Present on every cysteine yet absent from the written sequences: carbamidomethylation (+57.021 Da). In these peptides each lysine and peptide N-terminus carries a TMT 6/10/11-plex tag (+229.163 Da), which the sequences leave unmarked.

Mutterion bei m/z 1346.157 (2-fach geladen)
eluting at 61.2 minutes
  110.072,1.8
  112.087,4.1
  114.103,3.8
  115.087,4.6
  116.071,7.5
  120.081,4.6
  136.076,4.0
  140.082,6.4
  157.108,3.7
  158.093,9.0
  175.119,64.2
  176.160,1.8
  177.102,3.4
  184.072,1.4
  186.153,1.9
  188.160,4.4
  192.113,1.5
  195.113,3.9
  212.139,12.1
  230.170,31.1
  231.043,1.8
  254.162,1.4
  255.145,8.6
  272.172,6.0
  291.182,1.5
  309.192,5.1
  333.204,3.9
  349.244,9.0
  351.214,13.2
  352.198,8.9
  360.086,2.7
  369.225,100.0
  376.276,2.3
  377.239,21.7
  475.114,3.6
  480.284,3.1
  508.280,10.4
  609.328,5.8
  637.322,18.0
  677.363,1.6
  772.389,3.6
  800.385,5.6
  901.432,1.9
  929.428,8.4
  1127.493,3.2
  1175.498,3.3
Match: FMEYEMDLTFVGVVGM[+15.9949]LDPPR
Confidence in the match: favoured
Competing matches: FMEYEM[+15.9949]DLTFVGVVGMLDPPR, outside chance
These differ only in where the modification sits.
Protein match: Sarcoplasmic/endoplasmic reticulum calcium ATPase 1 (Atp2a1, Q8R429)
Species: Mus musculus
Measured neutral mass: 2690.299 Da
Annotation, taking the likeliest candidate: R-NH3 immonium = 112.087 | F immonium = 120.081 | Y immonium = 136.076 | y1-H2O = 157.108 | y1-NH3 = 158.093 | y1 = 175.119 | internal PP = 195.113 | intact tag = 230.170 | y2-H2O = 254.162 | y2-NH3 = 255.145 | y2 = 272.172 | a1 = 349.244 | y3-H2O = 351.214 | y3-NH3 = 352.198 | y3 = 369.225 | b1 = 377.239 | a2 = 480.284 | b2 = 508.280 | a3 = 609.328 | b3 = 637.322 | a4 = 772.389 | b4 = 800.385 | a5 = 901.432 | b5 = 929.428 | b7 = 1175.498

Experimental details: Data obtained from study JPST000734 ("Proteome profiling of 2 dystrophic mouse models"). Sample organism: Mus musculus. Sample details: strain: C57BL/6 background; material: tibialis anterior muscle; health: mixed: healthy and Duchenne muscular dystrophy models; multiplexed genotypes: wild type, mdx, mdx52 (3 mice each); fraction: IEF fraction 08. Peptides were generated by digestion with trypsin. Instrument and fragmentation method: Q Exactive, HCD.